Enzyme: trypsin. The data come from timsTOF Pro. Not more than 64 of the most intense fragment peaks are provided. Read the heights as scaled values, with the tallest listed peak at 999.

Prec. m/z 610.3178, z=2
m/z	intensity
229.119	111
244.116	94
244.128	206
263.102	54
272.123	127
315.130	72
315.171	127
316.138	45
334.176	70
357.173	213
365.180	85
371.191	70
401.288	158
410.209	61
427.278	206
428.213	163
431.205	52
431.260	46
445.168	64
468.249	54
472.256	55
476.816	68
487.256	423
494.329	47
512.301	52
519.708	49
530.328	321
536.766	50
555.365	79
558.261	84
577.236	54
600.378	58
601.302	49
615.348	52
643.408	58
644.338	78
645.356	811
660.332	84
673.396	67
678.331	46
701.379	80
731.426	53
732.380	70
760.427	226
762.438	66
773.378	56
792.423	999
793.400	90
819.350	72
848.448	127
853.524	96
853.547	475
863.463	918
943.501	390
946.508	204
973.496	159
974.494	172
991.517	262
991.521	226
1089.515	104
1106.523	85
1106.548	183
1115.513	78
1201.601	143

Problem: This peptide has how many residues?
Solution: A total of 10 residues.

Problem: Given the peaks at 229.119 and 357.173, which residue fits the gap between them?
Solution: The residue mass of glutamine (Q) is 128.059, which matches the gap of 128.054.

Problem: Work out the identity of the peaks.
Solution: 401.288 (y3 +IIR) | 530.328 (y4 +E) | 645.356 (y5 +D) | 792.423 (y6 +F) | 863.463 (y7 +A) | 991.521 (y8 +Q) | 1106.548 (y9 +D) | 229.119 (b2 +LD) | 357.173 (b3 +Q) | 428.213 (b4 +A) | 819.350 (b7 +FDE) | 973.496 (y8-H2O) | 974.494 (y8-NH3) | 487.256 (y8-H2O++) | 1089.515 (y9-NH3) | 410.209 (b4-H2O) | 558.261 (b5-NH3) | 263.102 (int. FD) | 315.130 (int. DQA)

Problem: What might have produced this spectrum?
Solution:
#1 LDQAFDEIIR 99%

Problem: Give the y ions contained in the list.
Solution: y3, y4, y5, y6, y7, y8 and y9.

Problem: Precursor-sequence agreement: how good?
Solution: Since the calculated m/z is 610.3195, the error works out to -2.8 ppm.

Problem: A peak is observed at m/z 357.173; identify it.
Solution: m/z: 357.173 | Ion: b3 | Description: the first 3 residues (LDQ), charge 1+